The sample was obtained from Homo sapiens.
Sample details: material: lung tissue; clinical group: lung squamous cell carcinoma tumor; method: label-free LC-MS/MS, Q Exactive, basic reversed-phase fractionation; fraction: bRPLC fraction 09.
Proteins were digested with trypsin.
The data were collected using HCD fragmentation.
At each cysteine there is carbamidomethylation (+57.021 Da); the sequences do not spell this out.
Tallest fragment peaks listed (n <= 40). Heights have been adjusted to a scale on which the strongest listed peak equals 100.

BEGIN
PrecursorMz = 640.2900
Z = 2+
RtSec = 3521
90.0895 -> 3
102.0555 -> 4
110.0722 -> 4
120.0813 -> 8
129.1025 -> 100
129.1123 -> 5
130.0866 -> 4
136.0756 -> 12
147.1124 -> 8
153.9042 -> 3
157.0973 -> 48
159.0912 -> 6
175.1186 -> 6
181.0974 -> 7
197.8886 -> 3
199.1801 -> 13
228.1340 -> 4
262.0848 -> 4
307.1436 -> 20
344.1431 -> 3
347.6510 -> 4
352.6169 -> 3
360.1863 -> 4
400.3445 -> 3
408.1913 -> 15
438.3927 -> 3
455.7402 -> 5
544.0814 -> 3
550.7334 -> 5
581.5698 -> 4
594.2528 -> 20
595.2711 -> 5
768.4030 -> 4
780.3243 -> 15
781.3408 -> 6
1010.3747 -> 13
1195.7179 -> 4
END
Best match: [+43.0058]-ILDDWGETCK (prob. 0.90)
Formula: C54H82N14O20S; Theoretical neutral mass: 1278.5551 Da; Precursor mass error: +8.1 ppm; Matched intensity: 68%; Bonds covered: 7 of 9; Taxon: Homo sapiens; Precursor neutral mass: 1278.565 Da; Order not fixed by the main ion series: G6-E7
Marked peaks: 147.1124 = y1; 307.1436 = y2; 408.1913 = y3; 594.2528 = y5; 780.3243 = y6; 1010.3747 = y8; 157.0973 = b1; 130.0866 = y1-17; 129.1025 = a1; 262.0848 = TC internal; 344.1431 = LDD internal; 102.0555 = imm. E; 159.0912 = imm. W